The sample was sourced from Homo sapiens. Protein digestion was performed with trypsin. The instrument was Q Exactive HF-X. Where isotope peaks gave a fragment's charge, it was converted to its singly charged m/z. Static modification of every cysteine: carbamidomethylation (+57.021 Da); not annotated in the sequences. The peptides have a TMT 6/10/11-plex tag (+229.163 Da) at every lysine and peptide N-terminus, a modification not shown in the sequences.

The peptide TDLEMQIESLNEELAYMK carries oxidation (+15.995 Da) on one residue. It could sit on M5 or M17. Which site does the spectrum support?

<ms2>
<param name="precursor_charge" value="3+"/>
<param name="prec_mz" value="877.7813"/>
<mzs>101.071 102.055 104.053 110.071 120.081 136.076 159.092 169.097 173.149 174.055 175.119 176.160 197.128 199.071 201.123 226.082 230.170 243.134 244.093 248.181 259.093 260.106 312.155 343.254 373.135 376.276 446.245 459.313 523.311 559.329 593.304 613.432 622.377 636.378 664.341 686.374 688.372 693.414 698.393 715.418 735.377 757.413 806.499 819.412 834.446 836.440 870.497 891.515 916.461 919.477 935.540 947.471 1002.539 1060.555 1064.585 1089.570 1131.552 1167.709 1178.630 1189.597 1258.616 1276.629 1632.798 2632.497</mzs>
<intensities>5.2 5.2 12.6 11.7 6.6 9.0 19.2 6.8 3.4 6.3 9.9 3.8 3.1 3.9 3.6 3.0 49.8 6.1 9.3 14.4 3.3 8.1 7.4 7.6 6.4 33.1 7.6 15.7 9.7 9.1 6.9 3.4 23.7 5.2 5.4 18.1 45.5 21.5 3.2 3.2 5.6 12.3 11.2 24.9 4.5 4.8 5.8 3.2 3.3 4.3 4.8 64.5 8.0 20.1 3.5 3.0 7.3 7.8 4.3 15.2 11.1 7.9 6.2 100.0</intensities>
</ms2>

So it is M17: TDLEMQIESLNEELAYM(+15.99)K. There is a fit between b5 at 819.412, b6 at 947.471 and b7 at 1060.555 and M17, and none between b5 at 819.412, b6 at 947.471 and b7 at 1060.555 and M5.

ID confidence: secure
Interpreted peaks:
* 947.471 = b6
* 230.170 = whole tag
* 688.372 = b4
* 376.276 = y1
* 819.412 = b5
* 622.377 = y3-CH4SO
* 693.414 = y4-CH4SO
* 1060.555 = b7
* 686.374 = y3
* 459.313 = y2-CH4SO
* 1189.597 = b8
* 104.053 = immonium M
* 757.413 = y4
* 806.499 = y5-CH4SO
* 1258.616 = b9-H2O
* 523.311 = y2
* 244.093 = internal NE
* 559.329 = b3
* 136.076 = immonium Y
* 260.106 = internal MQ
* 1276.629 = b9
* 446.245 = b2
* 373.135 = internal NEE
* 1632.798 = b12
* 243.134 = internal LE
* 870.497 = y5
* 102.055 = immonium E
* 101.071 = immonium Q
* 935.540 = y6-CH4SO
* 919.477 = a6
* 1178.630 = y8-CH4SO
* 201.123 = internal SL
* 1064.585 = y7-CH4SO
* 259.093 = internal EE
* 226.082 = internal NE-H2O